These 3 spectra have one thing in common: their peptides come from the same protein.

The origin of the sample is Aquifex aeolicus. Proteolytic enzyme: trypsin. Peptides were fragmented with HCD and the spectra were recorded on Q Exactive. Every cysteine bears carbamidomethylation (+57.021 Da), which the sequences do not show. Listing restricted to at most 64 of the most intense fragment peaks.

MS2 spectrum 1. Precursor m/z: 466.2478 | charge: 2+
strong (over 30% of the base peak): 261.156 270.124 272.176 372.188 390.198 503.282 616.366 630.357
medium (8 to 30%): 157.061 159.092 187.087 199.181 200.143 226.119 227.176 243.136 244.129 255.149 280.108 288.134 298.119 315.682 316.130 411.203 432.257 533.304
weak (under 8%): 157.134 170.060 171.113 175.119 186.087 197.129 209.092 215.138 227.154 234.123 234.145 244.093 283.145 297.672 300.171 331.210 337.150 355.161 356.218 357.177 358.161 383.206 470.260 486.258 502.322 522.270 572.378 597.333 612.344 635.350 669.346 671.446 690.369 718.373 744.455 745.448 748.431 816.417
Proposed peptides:
#1 EWILENK | near certain
Marked peaks:
- imm(W), 159.092
- int(IL-CO), 199.181
- int(LE-CO), 215.138
- int(IL), 227.176
- int(LE), 243.136
- int(EN), 244.093
- y2-NH3, 244.129
- y2, 261.156
- a2, 288.134
- b2-H2O, 298.119
- y5-NH3++, 300.171
- b2, 316.130
- int(ILE), 356.218
- int(LEN), 357.177
- y3-H2O, 372.188
- y3, 390.198
- b3-H2O, 411.203
- int(ILEN), 470.260
- y4-NH3, 486.258
- y4, 503.282
- y5, 616.366

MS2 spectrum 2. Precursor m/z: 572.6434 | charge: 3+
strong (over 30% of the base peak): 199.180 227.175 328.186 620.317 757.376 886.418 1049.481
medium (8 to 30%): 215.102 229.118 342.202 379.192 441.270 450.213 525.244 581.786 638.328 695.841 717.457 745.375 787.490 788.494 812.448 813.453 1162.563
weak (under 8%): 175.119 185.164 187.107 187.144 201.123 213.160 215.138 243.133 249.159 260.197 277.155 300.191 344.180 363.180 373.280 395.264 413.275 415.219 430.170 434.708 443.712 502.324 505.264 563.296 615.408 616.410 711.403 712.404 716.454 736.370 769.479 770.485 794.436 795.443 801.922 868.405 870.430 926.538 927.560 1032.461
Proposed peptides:
#1 LIVDLIYEHGISGMR | near certain
Marked peaks:
- y1, 175.119
- int(IV-CO), 185.164
- int(VD-CO), 187.107
- a2, 199.180
- int(IS), 201.123
- int(IV), 213.160
- int(VD), 215.102
- b2, 227.175
- int(DL), 229.118
- int(IY-CO), 249.159
- int(IY), 277.155
- int(IVD), 328.186
- int(DLI), 342.202
- y3, 363.180
- y7++, 379.192
- a4, 413.275
- int(YEH), 430.170
- y8-H2O++, 434.708
- b4, 441.270
- y8++, 443.712
- y4, 450.213
- int(DLIY), 505.264
- y9++, 525.244
- y5, 563.296
- y10++, 581.786
- y6, 620.317
- y11++, 638.328
- y12++, 695.841
- y13-H2O++, 736.370
- y13++, 745.375
- y7, 757.376
- y14++, 801.922
- y8-H2O, 868.405
- y8, 886.418
- y9-NH3, 1032.461
- y9, 1049.481
- y10, 1162.563
Likely co-fragmented peptide: KPLISGDTLATLEILK, charge 3, m/z 571.35; its peaks: y2 260.197, y3 373.280, y4 502.324, y5 615.408, b7 711.403, y6 716.454, y7 787.490, b8 812.448

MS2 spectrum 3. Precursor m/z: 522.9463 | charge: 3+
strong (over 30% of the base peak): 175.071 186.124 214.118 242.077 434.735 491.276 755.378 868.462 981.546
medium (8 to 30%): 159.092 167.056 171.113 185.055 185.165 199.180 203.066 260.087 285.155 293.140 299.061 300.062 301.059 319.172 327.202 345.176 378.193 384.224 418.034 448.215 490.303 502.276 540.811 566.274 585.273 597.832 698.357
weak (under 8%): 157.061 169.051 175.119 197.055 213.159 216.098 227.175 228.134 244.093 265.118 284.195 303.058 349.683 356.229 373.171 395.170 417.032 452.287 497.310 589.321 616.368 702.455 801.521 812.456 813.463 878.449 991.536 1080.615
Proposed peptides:
#1 DSGLNVIIGLHEGSR | near certain
Marked peaks:
- int(GL), 171.113
- a2, 175.071
- y1, 175.119
- b2-H2O, 185.055
- int(VI-CO), 185.165
- int(NV-CO), 186.124
- int(II-CO), 199.180
- b2, 203.066
- int(VI), 213.159
- int(NV), 214.118
- y4-NH3++, 216.098
- int(II), 227.175
- int(LN), 228.134
- b3-H2O, 242.077
- b3, 260.087
- int(IIG), 284.195
- int(GLN), 285.155
- y5++, 293.140
- y3, 319.172
- int(LNV), 327.202
- a4, 345.176
- y6++, 349.683
- b4, 373.171
- y7++, 378.193
- int(GLNV), 384.224
- y8++, 434.735
- y4, 448.215
- y9++, 491.276
- y10++, 540.811
- y5, 585.273
- y11-NH3++, 589.321
- y11++, 597.832
- y6, 698.357
- y7, 755.378
- b8, 812.456
- y8, 868.462
- y9, 981.546
- y10, 1080.615

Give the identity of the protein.
Ketol-acid reductoisomerase (NADP(+)) (ilvC, O67289).

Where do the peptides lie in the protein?
DSGLNVIIGLHEGSR (38-52), LIVDLIYEHGISGMR (234-248), EWILENK (289-295).

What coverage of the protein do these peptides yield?
A total of 37 of 333 residues (11%).